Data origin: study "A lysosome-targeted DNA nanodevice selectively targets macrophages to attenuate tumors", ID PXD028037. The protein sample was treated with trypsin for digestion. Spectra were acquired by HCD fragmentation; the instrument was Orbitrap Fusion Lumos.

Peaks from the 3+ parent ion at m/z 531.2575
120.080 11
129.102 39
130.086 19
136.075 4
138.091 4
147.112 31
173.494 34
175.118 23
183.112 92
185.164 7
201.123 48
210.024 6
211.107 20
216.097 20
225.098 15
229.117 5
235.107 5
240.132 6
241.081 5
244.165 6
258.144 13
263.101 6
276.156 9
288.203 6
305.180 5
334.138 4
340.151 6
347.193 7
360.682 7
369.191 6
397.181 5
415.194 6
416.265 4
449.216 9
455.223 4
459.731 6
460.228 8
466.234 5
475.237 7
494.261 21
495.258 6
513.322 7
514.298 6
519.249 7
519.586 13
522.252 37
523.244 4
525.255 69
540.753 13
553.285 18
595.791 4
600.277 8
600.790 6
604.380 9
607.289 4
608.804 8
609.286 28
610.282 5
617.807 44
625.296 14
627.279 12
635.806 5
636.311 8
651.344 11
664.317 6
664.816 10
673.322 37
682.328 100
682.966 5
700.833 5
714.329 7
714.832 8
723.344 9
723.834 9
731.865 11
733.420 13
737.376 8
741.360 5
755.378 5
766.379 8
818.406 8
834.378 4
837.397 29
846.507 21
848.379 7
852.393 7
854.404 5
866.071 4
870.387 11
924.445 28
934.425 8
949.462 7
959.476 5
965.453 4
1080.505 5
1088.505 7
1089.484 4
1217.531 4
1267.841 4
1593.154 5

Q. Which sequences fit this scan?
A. EVEERPDKDFAEK
How sure: 0.99

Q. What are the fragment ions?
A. imm. F (120.080), y1-H2O+ (129.102), y1-NH3+ (130.086), y1+ (147.112), a2+ (201.123), b2-H2O+ (211.107), b2+ (229.117), DF-CO internal (235.107), y2-H2O+ (258.144), DF internal (263.101), y2+ (276.156), DFA internal (334.138), b3-H2O+ (340.151), y3+ (347.193), y6-NH3++ (360.682), y6++ (369.191), EER-H2O internal (397.181), EER internal (415.194), y11+++ (455.223), y8-H2O++ (466.234), y8++ (475.237), y4+ (494.261), precursor-H2O+++ (525.255), b9-H2O++ (540.753), y9++ (553.285), y10-H2O++ (608.804), y5+ (609.286), y10++ (617.807), b5-H2O+ (625.296), y11-H2O++ (673.322), y11++ (682.328), b12-H2O++ (714.329), b12-H2O++ iso1 (714.832), y12++ (731.865), y6+ (737.376), y8+ (949.462), b8-H2O+ (965.453), b9-H2O+ (1080.505)